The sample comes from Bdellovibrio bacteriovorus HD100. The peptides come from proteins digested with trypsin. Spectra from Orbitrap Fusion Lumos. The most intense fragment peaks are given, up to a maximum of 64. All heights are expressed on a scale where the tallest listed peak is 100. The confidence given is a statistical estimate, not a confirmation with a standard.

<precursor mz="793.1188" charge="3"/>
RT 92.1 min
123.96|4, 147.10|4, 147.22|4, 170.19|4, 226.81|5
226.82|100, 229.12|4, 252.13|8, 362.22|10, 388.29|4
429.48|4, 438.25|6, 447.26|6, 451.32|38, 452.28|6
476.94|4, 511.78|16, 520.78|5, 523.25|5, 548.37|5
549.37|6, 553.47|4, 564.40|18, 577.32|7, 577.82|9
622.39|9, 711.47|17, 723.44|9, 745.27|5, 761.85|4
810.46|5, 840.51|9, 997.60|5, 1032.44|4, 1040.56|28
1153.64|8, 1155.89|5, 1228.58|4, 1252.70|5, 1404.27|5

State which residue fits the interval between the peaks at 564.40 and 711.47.
Gap of 147.07 observed, consistent with residue mass 147.07 for phenylalanine (F).

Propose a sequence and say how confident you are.
1) [TMTpro]-FGLTSTEIVEGVEFLK[TMTpro] [99%]

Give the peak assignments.
  451.32 y1
  564.40 y2
  711.47 y3
  840.51 y4
  452.28 b1
  622.39 b3
  723.44 b4
  810.46 b5
  1040.56 b7
  1153.64 b8
  1252.70 b9